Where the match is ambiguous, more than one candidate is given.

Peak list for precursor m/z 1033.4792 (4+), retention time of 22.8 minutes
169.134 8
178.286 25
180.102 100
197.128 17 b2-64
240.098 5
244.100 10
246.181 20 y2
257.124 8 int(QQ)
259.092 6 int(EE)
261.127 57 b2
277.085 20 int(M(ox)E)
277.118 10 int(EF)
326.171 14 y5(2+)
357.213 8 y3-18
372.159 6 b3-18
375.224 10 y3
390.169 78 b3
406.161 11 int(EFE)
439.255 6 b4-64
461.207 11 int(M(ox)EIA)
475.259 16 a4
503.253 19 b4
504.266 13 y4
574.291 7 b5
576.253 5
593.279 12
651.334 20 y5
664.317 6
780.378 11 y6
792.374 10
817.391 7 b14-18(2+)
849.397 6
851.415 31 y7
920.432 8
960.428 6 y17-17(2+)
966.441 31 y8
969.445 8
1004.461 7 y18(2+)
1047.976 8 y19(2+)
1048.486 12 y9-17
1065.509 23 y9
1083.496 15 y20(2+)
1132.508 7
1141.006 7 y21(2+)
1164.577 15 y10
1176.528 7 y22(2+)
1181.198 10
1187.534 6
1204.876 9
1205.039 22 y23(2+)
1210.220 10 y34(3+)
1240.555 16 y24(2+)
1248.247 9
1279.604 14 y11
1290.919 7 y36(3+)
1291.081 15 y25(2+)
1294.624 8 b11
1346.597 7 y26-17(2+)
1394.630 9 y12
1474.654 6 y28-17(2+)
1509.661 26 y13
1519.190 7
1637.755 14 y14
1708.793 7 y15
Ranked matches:
1. LM(ox)EIAQQQHAQQQTAGADASANNAKDDDVVDAEFEEVK (confident, 99%)
Modified residues: oxidation on M2; Molecular formula: C170H268N50O68S; Monoisotopic mass: 4129.8771 Da; Error: +2.6 ppm; Share of listed intensity explained: 74%; Cleavages seen: 27 of 37; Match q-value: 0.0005; Taxon: Escherichia coli; Residues whose order the peaks leave open: L1-M2, Q6-Q11, A21-N23, V37-K38

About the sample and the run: Taxon: Escherichia coli. Recorded for this sample: run type: fraction series; strain: K12; material: affinity pull-down eluate from cell lysate; genotype: SPA-tagged yacL; treatment: anti-FLAG pull-down, bait YacL; extract: sulfo-SDA crosslinked tryptic peptides, peptide size exclusion fraction; fraction: SEC fraction 06. Proteins were proteolysed with trypsin. Measurements were performed with Orbitrap Fusion Lumos as the instrument.